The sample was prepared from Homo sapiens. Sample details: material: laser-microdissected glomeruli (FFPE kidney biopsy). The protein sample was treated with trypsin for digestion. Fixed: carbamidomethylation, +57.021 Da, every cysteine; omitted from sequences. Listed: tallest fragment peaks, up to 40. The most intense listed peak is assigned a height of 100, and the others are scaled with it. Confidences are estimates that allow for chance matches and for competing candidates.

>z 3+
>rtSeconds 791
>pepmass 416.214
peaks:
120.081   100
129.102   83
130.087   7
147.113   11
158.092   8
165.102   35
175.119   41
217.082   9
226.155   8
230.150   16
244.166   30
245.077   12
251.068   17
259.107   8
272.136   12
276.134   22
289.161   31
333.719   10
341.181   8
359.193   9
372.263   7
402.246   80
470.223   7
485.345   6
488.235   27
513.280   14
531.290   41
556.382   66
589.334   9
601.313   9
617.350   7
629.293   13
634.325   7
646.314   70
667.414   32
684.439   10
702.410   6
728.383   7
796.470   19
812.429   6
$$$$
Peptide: TKEEIN[Deamidated]ELNR
Match confidence: 99%
Other candidates: nothing close
PTMs: deamidation on N6; Formula: C51H87N15O21; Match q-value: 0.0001; Neutral mass: 1245.620 Da; Order taken from the database: T1-K2
Peaks accounted for: 158.092 y1-NH3; 175.119 y1; 217.082 int(N[Deamidated]E-CO); 230.150 b2; 245.077 int(N[Deamidated]E); 272.136 y2-NH3; 289.161 y2; 341.181 b3-H2O; 359.193 b3; 402.246 y3; 470.223 b4-H2O; 488.235 b4; 513.280 y4-H2O; 531.290 y4; 601.313 b5; 629.293 y5-NH3; 646.314 y5